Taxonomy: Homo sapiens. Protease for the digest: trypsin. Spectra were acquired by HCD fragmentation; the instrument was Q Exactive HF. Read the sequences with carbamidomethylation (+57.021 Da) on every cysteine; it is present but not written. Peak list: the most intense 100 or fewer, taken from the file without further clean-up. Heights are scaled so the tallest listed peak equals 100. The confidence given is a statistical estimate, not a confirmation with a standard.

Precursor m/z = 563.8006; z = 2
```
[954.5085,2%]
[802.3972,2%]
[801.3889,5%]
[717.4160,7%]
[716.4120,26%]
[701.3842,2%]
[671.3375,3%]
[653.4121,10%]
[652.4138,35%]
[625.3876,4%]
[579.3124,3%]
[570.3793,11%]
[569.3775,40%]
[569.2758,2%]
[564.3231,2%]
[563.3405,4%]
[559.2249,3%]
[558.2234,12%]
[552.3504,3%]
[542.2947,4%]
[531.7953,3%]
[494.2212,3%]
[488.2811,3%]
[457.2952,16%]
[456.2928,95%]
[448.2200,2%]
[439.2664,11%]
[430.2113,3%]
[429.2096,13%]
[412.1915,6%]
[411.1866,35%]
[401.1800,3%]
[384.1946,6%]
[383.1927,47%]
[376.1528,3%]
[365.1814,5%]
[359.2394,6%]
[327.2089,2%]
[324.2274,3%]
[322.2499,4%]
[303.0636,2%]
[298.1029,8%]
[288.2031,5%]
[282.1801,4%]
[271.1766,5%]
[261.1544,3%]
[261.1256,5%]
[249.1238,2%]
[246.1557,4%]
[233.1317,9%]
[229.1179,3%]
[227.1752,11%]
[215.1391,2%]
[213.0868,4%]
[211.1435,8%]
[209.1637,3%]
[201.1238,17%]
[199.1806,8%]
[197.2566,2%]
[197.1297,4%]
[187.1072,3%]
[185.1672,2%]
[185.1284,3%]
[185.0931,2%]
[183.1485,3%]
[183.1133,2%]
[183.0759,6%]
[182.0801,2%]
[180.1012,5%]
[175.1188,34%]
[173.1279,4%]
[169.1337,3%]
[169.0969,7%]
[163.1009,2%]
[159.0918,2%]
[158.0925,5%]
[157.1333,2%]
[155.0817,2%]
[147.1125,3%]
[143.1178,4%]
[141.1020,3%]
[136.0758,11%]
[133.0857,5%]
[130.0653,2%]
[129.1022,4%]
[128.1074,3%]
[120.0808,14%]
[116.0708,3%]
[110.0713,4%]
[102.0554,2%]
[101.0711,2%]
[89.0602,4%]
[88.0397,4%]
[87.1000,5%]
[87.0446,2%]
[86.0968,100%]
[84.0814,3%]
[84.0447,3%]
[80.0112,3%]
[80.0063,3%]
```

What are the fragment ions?
y1 +R 175.1188
y2 +L 288.2031
y3 +A 359.2394
y4 +P 456.2928
y5 +L 569.3775
y6 +M(+15.99) 716.4120
b2 +(-17.03)-QA 183.0759
b3 +D 298.1029
b4 +I 411.1866
b5 +M(+15.99) 558.2234
y1-NH3 158.0925
y2-NH3 271.1766
y4-NH3 439.2664
y5-NH3 552.3504
y6-CH4SO 652.4138
b5-CH4SO 494.2212
a1 84.0447
a2 155.0817
a4 383.1927
internal PA-CO 141.1020
internal AL-CO 157.1333
internal PA 169.0969
internal LP-CO 183.1485
internal AL 185.1284
internal DI-CO 201.1238
internal LP 211.1435
internal DI 229.1179
internal IM(+15.99)-CO 233.1317
internal IM(+15.99) 261.1256
internal LPA 282.1801
internal DIM(+15.99) 376.1528
Imm-L/I 86.0968
Imm-D 88.0397
Imm-Q 101.0711
Imm-L/I 13C 87.1000
a4 13C 384.1946
b4 13C 412.1915
y4 13C 457.2952
b5 13C 559.2249
y5 13C 570.3793
y6-CH4SO 13C 653.4121
y6 13C 717.4160

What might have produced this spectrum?
  (-17.03)-QADIM(+15.99)LPALR: 99%

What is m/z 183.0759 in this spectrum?
The ion b2 gives the peak at m/z 183.0759; it corresponds to the first 2 residues (QA), charge 1+.